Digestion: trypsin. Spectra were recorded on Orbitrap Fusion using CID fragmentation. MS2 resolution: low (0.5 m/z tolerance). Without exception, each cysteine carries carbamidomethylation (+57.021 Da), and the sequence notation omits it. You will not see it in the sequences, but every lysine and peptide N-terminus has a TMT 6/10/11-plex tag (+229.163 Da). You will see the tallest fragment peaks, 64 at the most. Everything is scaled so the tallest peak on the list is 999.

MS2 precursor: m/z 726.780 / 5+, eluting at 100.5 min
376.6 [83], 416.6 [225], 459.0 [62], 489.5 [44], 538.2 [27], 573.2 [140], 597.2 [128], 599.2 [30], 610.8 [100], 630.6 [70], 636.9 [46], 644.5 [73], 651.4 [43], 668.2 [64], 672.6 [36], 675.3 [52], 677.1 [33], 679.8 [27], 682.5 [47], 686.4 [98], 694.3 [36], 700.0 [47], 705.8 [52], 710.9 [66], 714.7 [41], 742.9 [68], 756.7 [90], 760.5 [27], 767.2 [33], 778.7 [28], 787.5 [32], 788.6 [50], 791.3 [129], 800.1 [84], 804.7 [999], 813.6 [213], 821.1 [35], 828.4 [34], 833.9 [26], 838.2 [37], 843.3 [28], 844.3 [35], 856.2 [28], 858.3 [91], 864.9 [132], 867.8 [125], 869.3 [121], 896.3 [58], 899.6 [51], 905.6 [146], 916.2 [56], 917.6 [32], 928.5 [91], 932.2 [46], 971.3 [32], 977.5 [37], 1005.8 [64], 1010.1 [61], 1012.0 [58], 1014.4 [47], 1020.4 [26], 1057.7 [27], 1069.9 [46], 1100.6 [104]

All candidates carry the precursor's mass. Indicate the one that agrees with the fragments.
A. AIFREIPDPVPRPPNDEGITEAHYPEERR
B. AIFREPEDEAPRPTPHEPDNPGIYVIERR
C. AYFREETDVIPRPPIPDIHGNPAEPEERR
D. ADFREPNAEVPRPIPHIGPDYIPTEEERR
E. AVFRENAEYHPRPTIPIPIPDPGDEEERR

Choice D, ADFREPNAEVPRPIPHIGPDYIPTEEERR. Matching b and y ions: 11 for A, 16 for B, 10 for C, 24 for D and 12 for E.

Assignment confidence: confident
Identified fragments: 597.2 -> y9²⁺ | 1010.1 -> y17²⁺ | 791.3 -> y20³⁺ | 686.4 -> b16³⁺ | 813.6 -> b20³⁺ | 867.8 -> b21³⁺ | 1100.6 -> b27³⁺ | 928.5 -> b6-NH3 or y24³⁺